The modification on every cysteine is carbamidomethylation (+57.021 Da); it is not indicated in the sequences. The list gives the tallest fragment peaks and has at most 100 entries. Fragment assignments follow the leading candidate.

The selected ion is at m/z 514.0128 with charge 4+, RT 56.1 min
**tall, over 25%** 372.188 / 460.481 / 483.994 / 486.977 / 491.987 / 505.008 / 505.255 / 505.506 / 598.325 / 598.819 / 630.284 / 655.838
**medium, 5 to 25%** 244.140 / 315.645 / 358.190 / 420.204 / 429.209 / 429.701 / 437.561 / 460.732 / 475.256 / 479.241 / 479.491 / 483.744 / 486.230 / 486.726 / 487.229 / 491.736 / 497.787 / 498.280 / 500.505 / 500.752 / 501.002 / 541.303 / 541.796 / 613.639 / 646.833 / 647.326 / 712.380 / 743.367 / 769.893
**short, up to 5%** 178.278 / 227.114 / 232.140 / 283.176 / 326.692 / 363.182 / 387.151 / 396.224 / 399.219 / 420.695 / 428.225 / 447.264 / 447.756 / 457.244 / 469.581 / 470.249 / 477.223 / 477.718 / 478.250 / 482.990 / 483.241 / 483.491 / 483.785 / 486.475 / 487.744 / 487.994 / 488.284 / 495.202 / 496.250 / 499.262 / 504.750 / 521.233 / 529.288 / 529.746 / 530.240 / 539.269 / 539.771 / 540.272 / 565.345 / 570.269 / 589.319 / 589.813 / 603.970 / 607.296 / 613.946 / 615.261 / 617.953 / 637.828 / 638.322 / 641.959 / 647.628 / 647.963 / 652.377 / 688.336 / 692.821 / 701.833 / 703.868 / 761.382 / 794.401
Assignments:
565.35 y(5)
283.18 y(5)²⁺
652.38 y(6)
326.69 y(6)²⁺
447.26 y(8)²⁺
497.79 y(9)²⁺
541.30 y(10)²⁺
598.33 y(11)²⁺
399.22 y(11)³⁺
655.84 y(12)²⁺
437.56 y(12)³⁺
712.38 y(13)²⁺
475.26 y(13)³⁺
769.89 y(14)²⁺
603.97 y(17)³⁺
244.14 b(2)
428.23 b(4)
630.28 b(6)
315.65 b(6)²⁺
743.37 b(7)
372.19 b(7)²⁺
429.70 b(8)²⁺
486.73 b(9)²⁺
530.24 b(10)²⁺
589.32 y(11)-H2O²⁺
589.81 y(11)-NH3²⁺
646.83 y(12)-H2O²⁺
647.33 y(12)-NH3²⁺
703.87 y(13)-NH3²⁺
761.38 y(14)-NH3²⁺
227.11 b(2)-NH3
363.18 b(7)-H2O²⁺
420.70 b(8)-H2O²⁺
477.72 b(9)-H2O²⁺
521.23 b(10)-H2O²⁺
692.82 b(13)-NH3²⁺
387.15 int PSSD
615.26 int PSSDLN(+0.98)
Peptide matches:
1) SRPSSDLN(+0.98)NSTLQSPAHLK 40%
2) SRPSSDLNN(+0.98)STLQSPAHLK 30%
3) SRPSSDLNNSTLQ(+0.98)SPAHLK 25%
Positional isomers that this scan does not fully resolve.
From protein: Serine/threonine-protein kinase MARK1 (Mark1, Q8VHJ5)
Taxon: Mus musculus
Neutral mass: 2052.022 Da

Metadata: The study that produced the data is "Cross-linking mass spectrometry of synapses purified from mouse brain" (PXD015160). Sample source (organism): Mus musculus. Cross-linking mass spectrometry of mouse hippocampal synaptosomes cross-linked with DSSO to map synaptic protein complexes. Three biologically independent replicates were analysed, each fractionated by strong cation exchange. Synaptosomes cross-linked with 1 mM DSSO, urea denaturation, DTT/iodoacetamide, Lys-C and trypsin digestion, C18 desalting, SCX fractionation; C18 reversed-phase LC, Orbitrap Fusion CID-MS2-MS3-ETD-MS2. For digestion, trypsin was used. Mass spectrometer LTQ Orbitrap, fragmentation CID.